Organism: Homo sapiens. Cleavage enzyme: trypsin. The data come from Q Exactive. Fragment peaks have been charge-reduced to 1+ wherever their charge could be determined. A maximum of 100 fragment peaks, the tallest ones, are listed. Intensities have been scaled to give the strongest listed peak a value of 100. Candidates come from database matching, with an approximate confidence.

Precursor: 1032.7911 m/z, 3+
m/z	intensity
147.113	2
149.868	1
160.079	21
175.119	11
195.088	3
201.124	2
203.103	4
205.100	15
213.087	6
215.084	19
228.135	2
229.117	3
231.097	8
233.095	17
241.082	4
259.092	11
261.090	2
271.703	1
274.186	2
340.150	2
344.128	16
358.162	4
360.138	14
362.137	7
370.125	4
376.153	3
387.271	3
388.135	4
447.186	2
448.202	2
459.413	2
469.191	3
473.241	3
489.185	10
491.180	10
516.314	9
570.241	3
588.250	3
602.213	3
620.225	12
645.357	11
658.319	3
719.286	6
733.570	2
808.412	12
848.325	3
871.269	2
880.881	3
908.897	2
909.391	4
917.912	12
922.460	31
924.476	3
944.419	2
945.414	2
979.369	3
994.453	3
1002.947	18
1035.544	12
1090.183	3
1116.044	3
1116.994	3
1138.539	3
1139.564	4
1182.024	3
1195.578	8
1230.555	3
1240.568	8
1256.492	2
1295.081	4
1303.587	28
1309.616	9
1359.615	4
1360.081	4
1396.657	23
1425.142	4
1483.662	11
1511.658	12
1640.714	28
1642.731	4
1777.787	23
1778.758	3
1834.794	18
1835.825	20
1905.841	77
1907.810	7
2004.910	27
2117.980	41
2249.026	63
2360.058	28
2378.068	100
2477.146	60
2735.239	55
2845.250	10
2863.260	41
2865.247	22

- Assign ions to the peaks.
    175.119 y1
  195.088 int. GH
  201.124 int. EV-CO
  203.103 int. TE-CO
  205.100 a2
  213.087 int. TE-H2O
  215.084 b2-H2O
  228.135 int. IN
  229.117 int. EV
  231.097 int. TE
  233.095 b2
  241.082 int. EE-H2O
  259.092 int. EE
  261.090 int. EM
  274.186 y2
  340.150 int. EEV-H2O
  344.128 b3-H2O
  358.162 int. EEV
  360.138 int. TEE
  362.137 b3
  370.125 int. EEE-H2O
  387.271 y3
  388.135 int. EEE
  473.241 int. VEML
  489.185 int. TEEE
  491.180 b4
  516.314 y4
  602.213 b5-H2O
  620.225 b5
  645.357 y5
  719.286 b6
  808.412 y6
  848.325 b7
  880.881 y15-NH3(2+)
  908.897 y16-H2O(2+)
  909.391 y16-NH3(2+)
  917.912 y16(2+)
  922.460 y7
  944.419 y17-H2O(2+)
  979.369 b8
  994.453 y18-NH3(2+)
  1002.947 y18(2+)
  1035.544 y8
  1138.539 y9
  1195.578 y10
  1230.555 y22-NH3(2+)
  1295.081 y23-NH3(2+)
  1303.587 y23(2+)
  1309.616 y11
  1359.615 y24-NH3(2+)
  1396.657 y12
  1511.658 y13
  1640.714 y14
  1777.787 y15
  1834.794 y16
  1905.841 y17
  2004.910 y18
  2117.980 y19
  2249.026 y20
  2360.058 y21-H2O
  2378.068 y21
  2477.146 y22
  2735.239 y24

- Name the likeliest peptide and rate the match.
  {"MTEEEVEMLVAGHEDSNGCINYEELVR": "99%"}

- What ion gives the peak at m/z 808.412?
  The ion observed at m/z 808.412 is y6. It represents the last 6 residues (YEELVR), charge 1+.

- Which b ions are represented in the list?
  b2, b3, b4, b5, b6, b7 and b8.

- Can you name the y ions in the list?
  y1, y2, y3, y4, y5, y6, y7, y8, y9, y10, y11, y12, y13, y14, y15, y16, y17, y18, y19, y20, y21, y22, y23 and y24.

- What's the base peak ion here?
  The peak at m/z 2378.068 is the ion y21, which here means the last 21 residues (EMLVAGHEDSNGCINYEELVR), charge 1+.